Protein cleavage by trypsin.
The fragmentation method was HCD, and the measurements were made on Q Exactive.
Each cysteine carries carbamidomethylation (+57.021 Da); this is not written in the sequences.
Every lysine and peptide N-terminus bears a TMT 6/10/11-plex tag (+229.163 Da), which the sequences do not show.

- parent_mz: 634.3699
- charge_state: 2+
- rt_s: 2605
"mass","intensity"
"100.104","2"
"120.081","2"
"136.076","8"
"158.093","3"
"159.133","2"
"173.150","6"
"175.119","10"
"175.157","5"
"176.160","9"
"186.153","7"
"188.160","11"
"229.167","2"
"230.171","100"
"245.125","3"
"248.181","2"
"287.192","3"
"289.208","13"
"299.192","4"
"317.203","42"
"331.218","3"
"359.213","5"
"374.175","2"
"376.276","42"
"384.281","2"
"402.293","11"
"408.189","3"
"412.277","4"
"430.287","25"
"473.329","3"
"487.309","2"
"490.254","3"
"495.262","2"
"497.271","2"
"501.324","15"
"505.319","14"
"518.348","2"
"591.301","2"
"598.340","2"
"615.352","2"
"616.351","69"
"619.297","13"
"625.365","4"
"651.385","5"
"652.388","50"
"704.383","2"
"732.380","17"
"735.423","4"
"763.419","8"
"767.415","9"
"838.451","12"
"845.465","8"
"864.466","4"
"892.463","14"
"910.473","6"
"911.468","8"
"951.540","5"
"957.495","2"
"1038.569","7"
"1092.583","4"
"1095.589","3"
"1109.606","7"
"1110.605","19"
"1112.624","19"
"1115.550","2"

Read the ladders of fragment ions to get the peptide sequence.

For the precursor at m/z 634.3699 in charge state 2+, the neutral mass is 1266.725 Da.

The y-ion series, read from the C-terminus, with a start of 19.018 (water plus a proton):
y1 376.276: +357.258 = K(+229.16)
y2 505.319: +129.043 = E
y3 652.388: +147.069 = F
y4 767.415: +115.027 = D
y5 838.451: +71.036 = A
y6 951.540: +113.089 = L/I
Remainder from the last y ion to MH+: 316.19 = S with the terminal +229.16

Reading the b ions from the N-terminus, with a proton (1.007) as the start:
b1 317.203: +316.196 = S with the terminal +229.16
b2 430.287: +113.084 = L/I
b3 501.324: +71.037 = A
b4 616.351: +115.027 = D
b5 763.419: +147.068 = F
b6 892.463: +129.044 = E
From the last b ion up to MH+ less water: 357.26 = K(+229.16)

We match the spectrum to SLADFEK, calculated mass 1266.723 Da. These steps cannot tell L from I.

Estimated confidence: 99%
Annotation:
376.276  y1
505.319  y2
652.388  y3
767.415  y4
838.451  y5
951.540  y6
317.203  b1
430.287  b2
501.324  b3
616.351  b4
763.419  b5
892.463  b6
487.309  y2-H2O
412.277  b2-H2O
598.340  b4-H2O
289.208  a1
402.293  a2
473.329  a3
735.423  a5
864.466  a6
625.365  p-H2O^2
120.081  F immonium
230.171  tag ion